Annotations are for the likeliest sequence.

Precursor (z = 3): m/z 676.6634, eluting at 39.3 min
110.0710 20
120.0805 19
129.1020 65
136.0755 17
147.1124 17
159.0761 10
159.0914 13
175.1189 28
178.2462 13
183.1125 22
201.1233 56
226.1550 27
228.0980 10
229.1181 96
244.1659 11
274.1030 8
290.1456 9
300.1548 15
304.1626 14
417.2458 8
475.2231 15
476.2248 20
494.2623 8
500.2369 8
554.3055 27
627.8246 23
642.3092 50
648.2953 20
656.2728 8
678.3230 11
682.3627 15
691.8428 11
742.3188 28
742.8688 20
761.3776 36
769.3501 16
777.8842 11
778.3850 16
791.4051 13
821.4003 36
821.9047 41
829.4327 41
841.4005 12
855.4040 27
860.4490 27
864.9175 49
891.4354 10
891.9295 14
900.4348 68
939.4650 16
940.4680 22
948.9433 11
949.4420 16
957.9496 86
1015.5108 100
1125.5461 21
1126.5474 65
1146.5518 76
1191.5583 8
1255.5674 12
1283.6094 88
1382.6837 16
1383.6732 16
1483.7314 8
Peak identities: y1 +R (175.1189), y2 +E (304.1626), y3 +I (417.2458), y4 +H (554.3055), y5 +Q (682.3627), y6 +F (829.4327), y7 +W (1015.5108), y8 +M (1146.5518), y9 +H (1283.6094), y9^2 (642.3092), y10 +V (1382.6837), y10^2 (691.8428), y11 +T (1483.7314), y12^2 +A (777.8842), y13^2 +S (821.4003), y14^2 +S (864.9175), y15^2 +A (900.4348), y16^2 +D (957.9496), b2 +ID (229.1181), b3 +A (300.1548), y15-H2O^2 (891.4354), y15-NH3^2 (891.9295), y16-H2O^2 (948.9433), y16-NH3^2 (949.4420), a2 (201.1233), internal-AS (159.0761), internal-DAS (274.1030), immonium H (110.0710), immonium F (120.0805), immonium W (159.0914), y12^2 isotope (778.3850), y13^2 isotope (821.9047)
Top hit: IDASSATVHMWFQHIER (0.99)
Formula: C90H134N26O26S
Monoisotopic mass: 2026.9683 Da
Cleavages seen: 16 of 16
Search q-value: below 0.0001
Measured neutral mass: 2026.968 Da
Order not shown by the fragments: none

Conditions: The analysed material came from Prevotella intermedia ATCC 25611 = DSM 20706. Sample conditions: strain: ATCC 25611. Digestion was done with trypsin. Instrument for these spectra: Orbitrap Fusion Lumos.